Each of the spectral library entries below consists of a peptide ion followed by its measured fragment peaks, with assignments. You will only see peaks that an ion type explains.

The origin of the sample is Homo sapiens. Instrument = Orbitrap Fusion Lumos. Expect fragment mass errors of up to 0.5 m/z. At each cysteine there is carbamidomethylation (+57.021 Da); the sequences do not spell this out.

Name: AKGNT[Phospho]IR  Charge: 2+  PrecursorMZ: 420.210
157.1 4 [y1-H2O]
175.1 13 [y1]
288.2 36 [y2]
371.3 100 [prec-H3PO4++]
454.3 24 [b5-H3PO4]
455.3 7 [b5-H3PO4 13C]
469.2 9 [y3]
552.2 3 [b5]
Probability: 85%